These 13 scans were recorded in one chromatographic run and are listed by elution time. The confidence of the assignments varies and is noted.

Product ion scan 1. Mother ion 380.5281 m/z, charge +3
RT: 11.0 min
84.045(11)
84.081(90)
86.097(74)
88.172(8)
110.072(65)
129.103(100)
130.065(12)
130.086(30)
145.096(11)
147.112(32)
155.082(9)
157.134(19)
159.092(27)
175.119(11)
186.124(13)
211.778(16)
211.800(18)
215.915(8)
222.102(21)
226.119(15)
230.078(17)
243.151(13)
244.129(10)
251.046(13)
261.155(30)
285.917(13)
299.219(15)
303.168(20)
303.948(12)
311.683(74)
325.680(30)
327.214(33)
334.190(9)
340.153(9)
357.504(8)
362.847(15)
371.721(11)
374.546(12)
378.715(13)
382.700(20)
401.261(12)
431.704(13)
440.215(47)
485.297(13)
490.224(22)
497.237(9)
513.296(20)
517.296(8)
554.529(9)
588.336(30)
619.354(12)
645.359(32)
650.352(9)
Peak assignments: 147.112 (y1 +K), 261.155 (y2 +N), 490.224 (y4 +ND), 327.214 (b3 +RGI), 513.296 (b4 +W), 650.352 (b5 +H), 325.680 (b5(2+)), 382.700 (b6(2+) +N), 440.215 (b7(2+) +D), 497.237 (b8(2+) +N), 129.103 (y1-H2O), 130.086 (y1-NH3), 244.129 (y2-NH3), 431.704 (b7-NH3(2+)), 299.219 (a3), 485.297 (a4), 230.078 (internal ND), 84.081 (Imm-K-NH3), 86.097 (Imm-L/I), 110.072 (Imm-H), 159.092 (Imm-W)
Proposed peptide: RGIWHNDNK
Certainty: 99%
Formula: C49H74N18O14; Calculated monoisotopic mass: 1138.5632 Da; Bond coverage: 6 of 8; Residues the ladder does not order: R1-I3

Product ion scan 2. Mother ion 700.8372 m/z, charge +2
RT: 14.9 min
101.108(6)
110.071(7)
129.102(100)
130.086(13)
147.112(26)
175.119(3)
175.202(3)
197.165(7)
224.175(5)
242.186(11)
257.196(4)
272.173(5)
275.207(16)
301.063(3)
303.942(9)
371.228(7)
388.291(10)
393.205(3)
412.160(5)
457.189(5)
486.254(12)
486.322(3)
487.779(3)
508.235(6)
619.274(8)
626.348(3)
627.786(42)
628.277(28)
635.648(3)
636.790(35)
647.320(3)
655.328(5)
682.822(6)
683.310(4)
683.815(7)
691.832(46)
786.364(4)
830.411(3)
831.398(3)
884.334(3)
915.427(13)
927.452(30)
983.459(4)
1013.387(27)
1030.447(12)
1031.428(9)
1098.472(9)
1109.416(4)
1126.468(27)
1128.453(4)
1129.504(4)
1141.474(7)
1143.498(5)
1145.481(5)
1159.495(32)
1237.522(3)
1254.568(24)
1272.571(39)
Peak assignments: 147.112 (y1 +K), 275.207 (y2 +K), 388.291 (y3 +L), 626.348 (y5 +SE(na)), 915.427 (y7 +EC(cam)), 1030.447 (y8 +D), 1159.495 (y9 +E), 1272.571 (y10 +L), 636.790 (y10(2+)), 242.186 (b2 +KL), 371.228 (b3 +E), 486.254 (b4 +D), 1013.387 (b8), 1126.468 (b9 +L), 1254.568 (b10 +K), 627.786 (b10(2+)), 129.102 (y1-H2O), 130.086 (y1-NH3), 257.196 (y2-H2O), 1141.474 (y9-H2O), 628.277 (y10-NH3(2+)), 224.175 (b2-H2O), 619.274 (b10-NH3(2+)), 101.108 (a1), 1098.472 (a9), 691.832 (precursor-H2O(2+))
Proposed peptide: KLEDEC(cam)SELKK, carrying a sodium ion in place of a proton (+21.982 Da) at an undetermined site
Certainty: 90%

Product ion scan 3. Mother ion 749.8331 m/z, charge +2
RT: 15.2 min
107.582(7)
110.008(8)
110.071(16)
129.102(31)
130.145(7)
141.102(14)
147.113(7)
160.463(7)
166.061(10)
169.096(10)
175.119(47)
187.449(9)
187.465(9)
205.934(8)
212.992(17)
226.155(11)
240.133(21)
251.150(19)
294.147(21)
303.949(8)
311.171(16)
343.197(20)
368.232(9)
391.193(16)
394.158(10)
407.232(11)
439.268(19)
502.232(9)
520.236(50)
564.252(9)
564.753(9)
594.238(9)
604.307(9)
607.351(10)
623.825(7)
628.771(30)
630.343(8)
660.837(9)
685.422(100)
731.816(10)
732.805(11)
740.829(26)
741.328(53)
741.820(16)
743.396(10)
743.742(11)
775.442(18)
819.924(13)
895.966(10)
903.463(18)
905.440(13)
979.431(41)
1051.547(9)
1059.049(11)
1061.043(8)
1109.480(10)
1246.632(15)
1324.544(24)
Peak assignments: 175.119 (y1 +R), 391.193 (y3 +SE), 520.236 (y4 +E), 905.440 (y8), 394.158 (b3 +LE(na)E), 594.238 (b5 +AE), 979.431 (b9), 1324.544 (b12 +ESE), 740.829 (precursor-H2O(2+)), 741.328 (precursor-NH3(2+))
Proposed peptide: LEEAEKAADESER with a sodium ion in place of a proton (+21.982 Da); the site is not settled
Certainty: 35%

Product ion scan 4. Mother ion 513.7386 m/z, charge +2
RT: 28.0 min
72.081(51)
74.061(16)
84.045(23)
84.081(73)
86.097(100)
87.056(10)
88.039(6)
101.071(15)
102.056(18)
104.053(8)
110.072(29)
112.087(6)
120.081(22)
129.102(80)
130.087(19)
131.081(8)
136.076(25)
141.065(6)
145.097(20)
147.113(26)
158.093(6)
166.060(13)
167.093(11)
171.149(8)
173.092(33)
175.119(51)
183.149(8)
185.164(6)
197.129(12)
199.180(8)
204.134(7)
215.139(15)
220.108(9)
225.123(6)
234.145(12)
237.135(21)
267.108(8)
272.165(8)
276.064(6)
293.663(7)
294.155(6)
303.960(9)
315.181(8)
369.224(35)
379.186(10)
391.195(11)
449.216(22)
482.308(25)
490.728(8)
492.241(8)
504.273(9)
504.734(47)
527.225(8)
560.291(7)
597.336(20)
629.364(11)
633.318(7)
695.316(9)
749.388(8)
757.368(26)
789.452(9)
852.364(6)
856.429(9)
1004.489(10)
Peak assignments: 175.119 (y1 +R), 391.195 (y3 +SE), 504.273 (y4 +I), 633.318 (y5 +E), 449.216 (y7(2+) +LE(na)), 852.364 (b7), 158.093 (y1-NH3), 225.123 (b2-H2O), 102.056 (a1), 215.139 (a2), 504.734 (precursor-H2O(2+)), 84.045 (Imm-E-H2O), 86.097 (Imm-L/I), 112.087 (Imm-R-NH3)
Proposed peptide: ELEEISER, carrying a sodium ion in place of a proton (+21.982 Da) at an undetermined site
Certainty: 35%
Other possibilities: ELEELSER, carrying a sodium ion in place of a proton (+21.982 Da) at an undetermined site (35%)
These differ only by I and L, which have the same mass.

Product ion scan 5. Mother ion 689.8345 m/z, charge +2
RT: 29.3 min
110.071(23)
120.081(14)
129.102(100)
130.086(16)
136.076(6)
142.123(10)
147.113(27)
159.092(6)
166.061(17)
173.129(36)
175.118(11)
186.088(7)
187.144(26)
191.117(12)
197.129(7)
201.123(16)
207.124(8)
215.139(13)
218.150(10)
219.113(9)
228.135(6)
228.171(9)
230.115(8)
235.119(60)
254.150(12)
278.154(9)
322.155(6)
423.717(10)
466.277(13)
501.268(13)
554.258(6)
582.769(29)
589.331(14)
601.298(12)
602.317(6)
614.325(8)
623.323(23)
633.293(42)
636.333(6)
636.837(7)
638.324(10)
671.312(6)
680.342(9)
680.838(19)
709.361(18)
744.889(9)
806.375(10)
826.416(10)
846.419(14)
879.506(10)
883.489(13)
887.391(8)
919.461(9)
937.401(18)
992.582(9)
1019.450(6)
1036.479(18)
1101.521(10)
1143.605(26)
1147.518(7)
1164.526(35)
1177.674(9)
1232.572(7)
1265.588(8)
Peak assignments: 147.113 (y1 +K), 278.154 (y2 +M), 937.401 (y7), 1036.479 (y8 +V), 554.258 (y9(2+) +A), 1164.526 (y10 +G), 582.769 (y10(2+)), 1265.588 (y11 +T), 633.293 (y11(2+)), 215.139 (b2 +LT), 1101.521 (b10), 1232.572 (b11 +M), 129.102 (y1-H2O), 130.086 (y1-NH3), 1019.450 (y8-NH3), 1147.518 (y10-NH3), 197.129 (b2-H2O), 254.150 (b3-H2O), 187.144 (a2), 680.838 (precursor-H2O(2+)), 228.135 (internal GAV), 230.115 (internal TGA), 110.071 (Imm-H), 136.076 (Imm-Y)
Proposed peptide: LTGAVMH(cam)YGNMK
Certainty: 65%

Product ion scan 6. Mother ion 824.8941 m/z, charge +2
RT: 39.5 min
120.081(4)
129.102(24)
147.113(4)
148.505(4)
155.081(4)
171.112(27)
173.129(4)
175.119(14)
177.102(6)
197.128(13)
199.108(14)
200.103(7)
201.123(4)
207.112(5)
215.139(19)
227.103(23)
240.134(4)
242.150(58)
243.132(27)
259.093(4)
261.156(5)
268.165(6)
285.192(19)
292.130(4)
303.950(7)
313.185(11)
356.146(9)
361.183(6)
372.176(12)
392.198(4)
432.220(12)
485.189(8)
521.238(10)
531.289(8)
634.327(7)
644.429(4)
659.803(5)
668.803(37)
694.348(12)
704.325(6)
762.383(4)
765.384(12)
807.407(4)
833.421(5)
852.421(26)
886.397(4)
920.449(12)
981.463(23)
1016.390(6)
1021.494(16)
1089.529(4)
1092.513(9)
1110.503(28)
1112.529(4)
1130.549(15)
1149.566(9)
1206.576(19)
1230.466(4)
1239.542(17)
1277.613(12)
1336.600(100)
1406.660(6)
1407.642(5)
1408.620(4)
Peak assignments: 147.113 (y1 +K), 261.156 (y2 +N), 392.198 (y3 +M), 521.238 (y4 +E), 634.327 (y5 +I), 762.383 (y6 +Q), 833.421 (y7 +A), 920.449 (y8 +S), 1021.494 (y9 +T), 1149.566 (y11 +GA), 1206.576 (y12 +G), 1277.613 (y13 +A), 1406.660 (y14 +E), 243.132 (b2 +LE), 372.176 (b3 +E), 129.102 (y1-H2O), 215.139 (a2)
Proposed peptide: LEEAGGATSAQIEMNK
Certainty: 90%
Formula: C67H113N19O27S; Calculated monoisotopic mass: 1647.7774 Da; Bond coverage: 13 of 15; Residues the ladder does not order: L1-E2, G6-A7
Another precursor seems to contribute: LGAAPEEESAYVAGER [z=2] - 171.112 (b2), 175.119 (y1), 242.150 (b3), 313.185 (b4), 361.183 (y3), 432.220 (y4), 531.289 (y5), 694.348 (y6), 765.384 (y7), 852.421 (y8), 981.463 (y9), 1110.503 (y10), 1239.542 (y11), 1336.600 (y12), 1407.642 (y13)

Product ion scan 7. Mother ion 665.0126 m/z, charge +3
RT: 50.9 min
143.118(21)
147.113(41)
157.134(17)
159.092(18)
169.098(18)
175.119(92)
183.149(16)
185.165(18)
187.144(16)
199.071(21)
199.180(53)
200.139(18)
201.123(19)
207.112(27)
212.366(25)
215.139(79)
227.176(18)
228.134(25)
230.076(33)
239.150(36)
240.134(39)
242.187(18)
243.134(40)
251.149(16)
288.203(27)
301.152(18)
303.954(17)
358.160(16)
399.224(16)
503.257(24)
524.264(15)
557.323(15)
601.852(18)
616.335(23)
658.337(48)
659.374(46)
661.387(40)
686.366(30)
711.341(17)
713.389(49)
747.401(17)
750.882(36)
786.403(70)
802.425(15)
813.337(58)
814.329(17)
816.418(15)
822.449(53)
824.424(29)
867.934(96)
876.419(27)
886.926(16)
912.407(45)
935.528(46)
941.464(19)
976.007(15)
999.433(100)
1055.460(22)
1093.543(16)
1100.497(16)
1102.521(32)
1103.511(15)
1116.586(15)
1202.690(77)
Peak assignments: 175.119 (y1 +R), 288.203 (y2 +L), 557.323 (y9(2+)), 686.366 (y11(2+) +EE), 750.882 (y12(2+) +E), 786.403 (y13(2+) +A), 867.934 (y14(2+) +Y), 239.150 (b2-H2O), 240.134 (b2-NH3), 658.337 (precursor-H2O(3+))
Proposed peptide: QKYAEEELEQVREALR at M+2
Certainty: 90%
Formula: C85H139N25O30; Calculated monoisotopic mass: 1990.0120 Da; Bond coverage: 7 of 15; Residues the ladder does not order: Q1-K2, L8-A14

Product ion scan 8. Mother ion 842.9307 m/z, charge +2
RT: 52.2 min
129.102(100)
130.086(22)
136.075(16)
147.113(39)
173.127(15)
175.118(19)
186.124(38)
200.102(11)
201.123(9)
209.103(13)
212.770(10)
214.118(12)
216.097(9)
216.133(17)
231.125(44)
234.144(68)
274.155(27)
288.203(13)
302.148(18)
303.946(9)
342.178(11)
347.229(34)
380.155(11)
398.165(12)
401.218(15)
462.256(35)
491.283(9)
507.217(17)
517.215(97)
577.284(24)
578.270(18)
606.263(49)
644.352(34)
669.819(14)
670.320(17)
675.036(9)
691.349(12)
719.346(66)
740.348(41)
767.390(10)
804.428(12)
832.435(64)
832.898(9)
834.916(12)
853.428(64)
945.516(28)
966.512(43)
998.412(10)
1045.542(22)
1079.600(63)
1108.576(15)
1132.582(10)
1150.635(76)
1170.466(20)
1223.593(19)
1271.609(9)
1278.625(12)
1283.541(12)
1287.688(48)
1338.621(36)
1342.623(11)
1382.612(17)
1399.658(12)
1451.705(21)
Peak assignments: 147.113 (y1 +K), 234.144 (y2 +S), 347.229 (y3 +L), 462.256 (y4 +D), 577.284 (y5 +D), 740.348 (y6 +Y), 853.428 (y7 +I), 966.512 (y8 +I), 1079.600 (y9 +L), 1150.635 (y10 +A), 1287.688 (y11 +H), 644.352 (y11(2+)), 398.165 (b4), 606.263 (b6 +HA), 719.346 (b7 +L), 832.435 (b8 +I), 945.516 (b9 +I), 1108.576 (b10 +Y), 1223.593 (b11 +D), 1338.621 (b12 +D), 669.819 (b12(2+)), 1451.705 (b13 +L), 129.102 (y1-H2O), 130.086 (y1-NH3), 216.133 (y2-H2O), 380.155 (b4-H2O), 517.215 (b5-H2O), 578.270 (a6), 691.349 (a7), 173.127 (internal LS-CO), 186.124 (internal GK), 201.123 (internal LS), 209.103 (internal HA), 136.075 (Imm-Y), 670.320 (b12(2+) iso1)
Proposed peptide: DN(-nh3)GKHALIIYDDLSK
Certainty: 70%

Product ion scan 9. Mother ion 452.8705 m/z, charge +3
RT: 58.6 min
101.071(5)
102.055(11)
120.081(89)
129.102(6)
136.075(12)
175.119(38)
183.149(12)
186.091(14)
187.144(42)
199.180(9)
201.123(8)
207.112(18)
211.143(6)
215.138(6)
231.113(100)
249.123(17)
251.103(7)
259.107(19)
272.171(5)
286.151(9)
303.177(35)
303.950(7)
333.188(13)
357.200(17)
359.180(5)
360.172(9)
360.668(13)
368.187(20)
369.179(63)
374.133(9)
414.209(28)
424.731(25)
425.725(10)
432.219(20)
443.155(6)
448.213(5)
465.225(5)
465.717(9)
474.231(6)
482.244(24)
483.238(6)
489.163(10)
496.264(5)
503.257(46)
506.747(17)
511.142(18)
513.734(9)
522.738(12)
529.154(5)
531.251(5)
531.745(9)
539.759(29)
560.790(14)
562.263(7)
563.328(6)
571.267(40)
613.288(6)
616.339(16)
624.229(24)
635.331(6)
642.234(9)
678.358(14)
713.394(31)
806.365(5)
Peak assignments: none made
Proposed peptide: no peptide assigned

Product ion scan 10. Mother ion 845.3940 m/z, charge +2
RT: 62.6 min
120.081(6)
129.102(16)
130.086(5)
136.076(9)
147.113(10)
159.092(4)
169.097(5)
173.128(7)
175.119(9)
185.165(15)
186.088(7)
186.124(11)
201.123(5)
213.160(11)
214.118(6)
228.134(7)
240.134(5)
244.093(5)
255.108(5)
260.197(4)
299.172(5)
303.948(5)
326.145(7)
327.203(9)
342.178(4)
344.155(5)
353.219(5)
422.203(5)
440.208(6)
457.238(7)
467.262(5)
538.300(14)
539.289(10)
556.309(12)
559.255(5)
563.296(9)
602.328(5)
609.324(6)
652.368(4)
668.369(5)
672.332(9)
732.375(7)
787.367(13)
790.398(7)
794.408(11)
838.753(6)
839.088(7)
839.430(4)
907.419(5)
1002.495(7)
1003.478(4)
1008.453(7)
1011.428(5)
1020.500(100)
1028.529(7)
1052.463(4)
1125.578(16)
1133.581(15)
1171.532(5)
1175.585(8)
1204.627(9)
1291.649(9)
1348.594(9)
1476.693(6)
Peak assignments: 147.113 (y1 +K), 260.197 (y2 +L), 1348.594 (y12), 214.118 (b2 +NV), 342.178 (b3 +Q), 129.102 (y1-H2O), 130.086 (y1-NH3), 186.124 (a2), 120.081 (Imm-F)
Proposed peptide: NVQAEEMVEFSSGLK with a sodium ion in place of a proton (+21.982 Da) (unlocalised)
Certainty: 40%

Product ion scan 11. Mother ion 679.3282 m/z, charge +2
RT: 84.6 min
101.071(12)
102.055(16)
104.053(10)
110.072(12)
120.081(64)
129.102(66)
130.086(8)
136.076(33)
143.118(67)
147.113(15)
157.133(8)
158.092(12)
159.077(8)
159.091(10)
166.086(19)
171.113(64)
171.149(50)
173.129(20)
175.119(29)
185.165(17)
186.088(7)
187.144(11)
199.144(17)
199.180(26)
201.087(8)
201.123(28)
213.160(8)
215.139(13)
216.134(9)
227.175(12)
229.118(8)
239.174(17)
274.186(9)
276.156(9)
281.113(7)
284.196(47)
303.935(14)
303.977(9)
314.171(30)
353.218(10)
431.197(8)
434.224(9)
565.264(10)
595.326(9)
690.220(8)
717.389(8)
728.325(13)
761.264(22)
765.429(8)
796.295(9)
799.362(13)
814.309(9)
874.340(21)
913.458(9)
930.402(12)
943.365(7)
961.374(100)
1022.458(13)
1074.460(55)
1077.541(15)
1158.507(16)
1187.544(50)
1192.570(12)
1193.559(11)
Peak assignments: 166.086 (y1 +F), 281.113 (y2 +D), 690.220 (y5 +EE(na)E), 761.264 (y6 +A), 874.340 (y7 +L), 961.374 (y8 +S), 1074.460 (y9 +L), 1187.544 (y10 +L), 171.113 (b2 +AV), 284.196 (b3 +L), 1077.541 (b10), 1192.570 (b11 +D), 943.365 (y8-H2O), 143.118 (a2), 173.129 (internal LS-CO), 185.165 (internal VL-CO), 199.180 (internal LL-CO), 201.087 (internal AE), 201.123 (internal LS), 213.160 (internal VL), 227.175 (internal LL), 314.171 (internal LAE), 102.055 (Imm-E), 120.081 (Imm-F)
Proposed peptide: AVLLSLAEEEDF with a sodium ion in place of a proton (+21.982 Da) (unlocalised)
Certainty: 90%

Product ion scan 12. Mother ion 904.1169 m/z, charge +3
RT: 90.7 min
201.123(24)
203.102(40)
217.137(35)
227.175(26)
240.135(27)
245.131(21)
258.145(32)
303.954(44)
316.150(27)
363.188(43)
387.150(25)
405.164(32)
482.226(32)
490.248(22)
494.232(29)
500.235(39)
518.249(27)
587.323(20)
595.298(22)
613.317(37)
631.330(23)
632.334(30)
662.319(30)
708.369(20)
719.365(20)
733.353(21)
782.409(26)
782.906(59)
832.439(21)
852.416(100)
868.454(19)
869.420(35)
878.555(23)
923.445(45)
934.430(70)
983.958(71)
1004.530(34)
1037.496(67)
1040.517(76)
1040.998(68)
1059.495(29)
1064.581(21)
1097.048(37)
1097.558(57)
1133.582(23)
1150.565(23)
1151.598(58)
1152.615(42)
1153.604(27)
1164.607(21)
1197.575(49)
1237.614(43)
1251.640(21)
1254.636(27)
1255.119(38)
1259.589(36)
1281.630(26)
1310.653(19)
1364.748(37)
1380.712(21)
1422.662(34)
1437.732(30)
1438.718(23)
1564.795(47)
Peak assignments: none made
Proposed peptide: unassigned

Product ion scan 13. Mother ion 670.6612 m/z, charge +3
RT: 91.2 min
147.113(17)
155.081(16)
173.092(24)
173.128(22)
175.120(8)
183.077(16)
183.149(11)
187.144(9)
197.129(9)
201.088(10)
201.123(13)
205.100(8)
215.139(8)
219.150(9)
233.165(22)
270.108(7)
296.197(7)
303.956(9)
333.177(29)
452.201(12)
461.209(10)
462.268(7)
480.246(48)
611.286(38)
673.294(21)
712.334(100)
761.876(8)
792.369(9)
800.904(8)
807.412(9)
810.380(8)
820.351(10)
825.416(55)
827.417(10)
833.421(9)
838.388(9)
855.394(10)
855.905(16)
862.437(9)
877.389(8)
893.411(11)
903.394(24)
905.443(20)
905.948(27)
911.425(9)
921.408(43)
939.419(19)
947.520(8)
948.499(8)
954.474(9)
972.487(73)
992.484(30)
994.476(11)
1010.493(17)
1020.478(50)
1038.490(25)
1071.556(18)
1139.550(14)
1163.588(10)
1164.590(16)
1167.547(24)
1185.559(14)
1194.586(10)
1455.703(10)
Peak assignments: none made
Proposed peptide: not identified

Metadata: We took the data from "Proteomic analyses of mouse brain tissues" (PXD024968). The biological source of the sample is Mus musculus. The enzyme used for digestion was trypsin. The fragmentation method was HCD, and the measurements were made on Q Exactive HF.